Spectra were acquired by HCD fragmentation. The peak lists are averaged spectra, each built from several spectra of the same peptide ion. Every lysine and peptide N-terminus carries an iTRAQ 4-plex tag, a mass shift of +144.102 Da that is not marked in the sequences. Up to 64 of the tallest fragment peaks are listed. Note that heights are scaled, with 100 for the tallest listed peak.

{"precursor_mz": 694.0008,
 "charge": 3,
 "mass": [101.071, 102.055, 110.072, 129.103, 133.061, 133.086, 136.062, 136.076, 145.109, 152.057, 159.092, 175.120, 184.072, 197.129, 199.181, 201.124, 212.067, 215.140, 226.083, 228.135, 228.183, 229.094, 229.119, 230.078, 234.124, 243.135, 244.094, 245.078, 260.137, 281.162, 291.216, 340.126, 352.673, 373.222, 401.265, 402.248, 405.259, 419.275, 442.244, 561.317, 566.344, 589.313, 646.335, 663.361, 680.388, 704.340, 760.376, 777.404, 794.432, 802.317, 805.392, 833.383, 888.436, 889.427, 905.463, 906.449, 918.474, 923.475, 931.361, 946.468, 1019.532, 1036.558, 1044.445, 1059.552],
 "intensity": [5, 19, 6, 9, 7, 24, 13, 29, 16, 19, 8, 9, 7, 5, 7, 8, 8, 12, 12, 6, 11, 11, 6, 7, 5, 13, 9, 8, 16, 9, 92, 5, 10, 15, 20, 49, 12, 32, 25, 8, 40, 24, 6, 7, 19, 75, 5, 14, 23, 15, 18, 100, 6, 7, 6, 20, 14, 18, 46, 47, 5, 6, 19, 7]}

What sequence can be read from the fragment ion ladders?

A precursor at m/z 694.0008 with charge 3+ means a neutral mass of 2078.981 Da.

y fragments, read from the C-terminus, starting with one water and one proton (19.018):
y1 291.216: +272.198 = K(+144.10)
y2 419.275: +128.059 = Q
y3 566.344: +147.069 = F
y4 680.388: +114.044 = N
y5 794.432: +114.044 = N
y6 923.475: +129.043 = E
y7 1036.558: +113.083 = L/I
Beyond the last y ion, up to the whole peptide (MH+): 1043.43 = a gap, left open

Reading from the N-terminal end, the b series starts at a proton (1.007):
b1 260.137: +259.130 = D with the terminal +144.10
b2 373.222: +113.085 = L/I
b? 802.317: +429.095 = a gap, left open
b? 931.361: +129.044 = E
b? 1044.445: +113.084 = L/I

Combined: DL<gap 429.095>ELLENNFQK. These steps give only the mass of each gap. Any L could be I.

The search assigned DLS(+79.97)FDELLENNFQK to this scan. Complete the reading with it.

Gap 429.095 -> S(+79.97)FD (429.094)
Calculated mass 2078.981 Da; observed 2078.981 Da.

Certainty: 99%
Identified fragments: 833.383: b6-H3PO4, 291.216: y1, 704.340: b5-H3PO4, 402.248: y2-NH3, 946.468: b7-H3PO4, 931.361: b6, 566.344: y3, 419.275: y2, 442.244: b3-H3PO4, 589.313: b4-H3PO4, 794.432: y5, 401.265: y2-H2O, 906.449: y6-NH3, 1044.445: b7, 102.055: immonium E, 680.388: y4, 923.475: y6, 145.109: tag ion, 260.137: b1, 802.317: b5, 373.222: b2, 777.404: y5-NH3, 243.135: internal-EL, 226.083: internal-EN-H2O, 215.140: internal-EL-CO, 229.094: internal-NN, 244.094: internal-EN, 245.078: internal-DE, 663.361: y4-NH3, 1059.552: b8-H3PO4, 905.463: y6-H2O, 1036.558: y7, 1019.532: y7-NH3, 101.071: immonium Q